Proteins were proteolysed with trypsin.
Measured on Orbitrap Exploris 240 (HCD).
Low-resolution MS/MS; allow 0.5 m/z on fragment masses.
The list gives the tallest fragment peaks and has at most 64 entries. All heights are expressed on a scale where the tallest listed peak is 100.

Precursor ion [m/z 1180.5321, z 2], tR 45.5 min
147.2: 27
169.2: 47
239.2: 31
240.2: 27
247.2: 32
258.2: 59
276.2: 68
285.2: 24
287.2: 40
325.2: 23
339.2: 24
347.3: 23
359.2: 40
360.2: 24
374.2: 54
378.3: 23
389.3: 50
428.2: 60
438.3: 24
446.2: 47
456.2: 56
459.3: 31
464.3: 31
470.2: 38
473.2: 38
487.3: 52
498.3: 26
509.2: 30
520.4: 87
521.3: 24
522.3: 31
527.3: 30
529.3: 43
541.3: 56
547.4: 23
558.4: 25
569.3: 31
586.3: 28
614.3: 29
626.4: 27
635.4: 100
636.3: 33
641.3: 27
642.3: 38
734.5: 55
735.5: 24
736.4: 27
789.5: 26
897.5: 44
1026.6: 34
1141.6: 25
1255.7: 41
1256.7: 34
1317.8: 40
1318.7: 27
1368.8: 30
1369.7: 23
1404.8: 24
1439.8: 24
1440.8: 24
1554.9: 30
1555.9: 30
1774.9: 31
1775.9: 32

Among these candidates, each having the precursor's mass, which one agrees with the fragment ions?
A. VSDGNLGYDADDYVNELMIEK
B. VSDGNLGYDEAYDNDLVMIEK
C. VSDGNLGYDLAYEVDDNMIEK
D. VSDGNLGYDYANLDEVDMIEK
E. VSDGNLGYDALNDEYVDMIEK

It's E: VSDGNLGYDALNDEYVDMIEK. Match counts for b and y ions: 11 for A, 10 for B, 11 for C, 12 for D and 17 for E.

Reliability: 0.99
Peak annotations: 147.2: y1; 169.2: b2-H2O; 276.2: y2; 359.2: b4; 389.3: y3; 456.2: b5-NH3; 473.2: b5; 520.4: y4; 521.3: y4 iso1; 558.4: a6; 569.3: b6-NH3; 586.3: b6; 626.4: b7-NH3; 635.4: y5; 636.3: y5 iso1; 734.5: y6; 735.5: y6 iso1; 789.5: b8-NH3; 897.5: y7; 1026.6: y8; 1141.6: y9; 1255.7: y10; 1256.7: y10 iso1; 1368.8: y11; 1369.7: y11 iso1; 1439.8: y12; 1440.8: y12 iso1; 1554.9: y13; 1555.9: y13 iso1; 1774.9: y15; 1775.9: y15 iso1